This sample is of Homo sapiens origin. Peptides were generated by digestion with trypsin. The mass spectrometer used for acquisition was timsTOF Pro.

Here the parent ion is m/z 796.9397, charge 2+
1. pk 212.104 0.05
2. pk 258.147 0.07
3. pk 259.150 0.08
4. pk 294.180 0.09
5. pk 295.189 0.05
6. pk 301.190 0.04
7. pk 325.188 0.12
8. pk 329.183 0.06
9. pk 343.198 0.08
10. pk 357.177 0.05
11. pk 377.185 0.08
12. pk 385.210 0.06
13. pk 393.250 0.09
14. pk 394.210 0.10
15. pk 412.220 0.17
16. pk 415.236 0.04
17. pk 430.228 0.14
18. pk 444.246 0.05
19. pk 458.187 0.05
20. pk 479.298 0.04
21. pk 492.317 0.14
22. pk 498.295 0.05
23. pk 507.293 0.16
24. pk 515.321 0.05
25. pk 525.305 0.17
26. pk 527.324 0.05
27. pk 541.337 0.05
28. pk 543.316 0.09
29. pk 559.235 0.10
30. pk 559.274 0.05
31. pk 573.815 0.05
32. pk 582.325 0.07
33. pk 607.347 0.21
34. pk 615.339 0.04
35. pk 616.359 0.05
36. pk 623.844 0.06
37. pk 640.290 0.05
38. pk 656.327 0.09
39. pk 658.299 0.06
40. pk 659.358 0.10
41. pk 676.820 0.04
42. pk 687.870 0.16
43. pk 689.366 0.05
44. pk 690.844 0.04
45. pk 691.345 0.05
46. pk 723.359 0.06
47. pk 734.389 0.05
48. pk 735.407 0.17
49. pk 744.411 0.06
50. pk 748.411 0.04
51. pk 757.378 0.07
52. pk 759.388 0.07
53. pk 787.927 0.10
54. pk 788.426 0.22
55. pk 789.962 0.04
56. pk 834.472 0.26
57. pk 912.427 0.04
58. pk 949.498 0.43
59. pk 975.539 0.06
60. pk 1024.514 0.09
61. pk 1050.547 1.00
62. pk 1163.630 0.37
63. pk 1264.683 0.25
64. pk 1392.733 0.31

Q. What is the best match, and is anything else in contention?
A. {"SIGATLTDVQDVVFK": "secure, 99%"}

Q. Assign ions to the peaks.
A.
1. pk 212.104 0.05 ?
2. pk 258.147 0.07 b3
3. pk 259.150 0.08 ?
4. pk 294.180 0.09 y2
5. pk 295.189 0.05 ?
6. pk 301.190 0.04 a4
7. pk 325.188 0.12 ?
8. pk 329.183 0.06 b4
9. pk 343.198 0.08 int IGAT
10. pk 357.177 0.05 ?
11. pk 377.185 0.08 ?
12. pk 385.210 0.06 ?
13. pk 393.250 0.09 y3
14. pk 394.210 0.10 ?
15. pk 412.220 0.17 b5-H2O
16. pk 415.236 0.04 ?
17. pk 430.228 0.14 b5
18. pk 444.246 0.05 ?
19. pk 458.187 0.05 int DVQD
20. pk 479.298 0.04 ?
21. pk 492.317 0.14 y4
22. pk 498.295 0.05 ?
23. pk 507.293 0.16 ?
24. pk 515.321 0.05 a6
25. pk 525.305 0.17 b6-H2O
26. pk 527.324 0.05 ?
27. pk 541.337 0.05 ?
28. pk 543.316 0.09 b6
29. pk 559.235 0.10 ?
30. pk 559.274 0.05 ?
31. pk 573.815 0.05 y10-NH3²⁺
32. pk 582.325 0.07 y10²⁺
33. pk 607.347 0.21 y5
34. pk 615.339 0.04 ?
35. pk 616.359 0.05 ?
36. pk 623.844 0.06 y11-H2O²⁺
37. pk 640.290 0.05 ?
38. pk 656.327 0.09 ?
39. pk 658.299 0.06 ?
40. pk 659.358 0.10 y12-H2O²⁺
41. pk 676.820 0.04 ?
42. pk 687.870 0.16 y13-H2O²⁺
43. pk 689.366 0.05 ?
44. pk 690.844 0.04 ?
45. pk 691.345 0.05 ?
46. pk 723.359 0.06 ?
47. pk 734.389 0.05 ?
48. pk 735.407 0.17 y6
49. pk 744.411 0.06 y14-H2O²⁺
50. pk 748.411 0.04 ?
51. pk 757.378 0.07 ?
52. pk 759.388 0.07 b8
53. pk 787.927 0.10 precursor-H2O²⁺
54. pk 788.426 0.22 precursor-NH3²⁺
55. pk 789.962 0.04 ?
56. pk 834.472 0.26 y7
57. pk 912.427 0.04 ?
58. pk 949.498 0.43 y8
59. pk 975.539 0.06 ?
60. pk 1024.514 0.09 ?
61. pk 1050.547 1.00 y9
62. pk 1163.630 0.37 y10
63. pk 1264.683 0.25 y11
64. pk 1392.733 0.31 y13

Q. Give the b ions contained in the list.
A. b3, b4, b5, b6 and b8.

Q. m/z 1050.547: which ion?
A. m/z 1050.547 is assigned as y9, that is, the last 9 residues (TDVQDVVFK), charge 1+.

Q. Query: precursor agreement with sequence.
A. The deviation from the calculated m/z of 796.9301 is +12.0 ppm.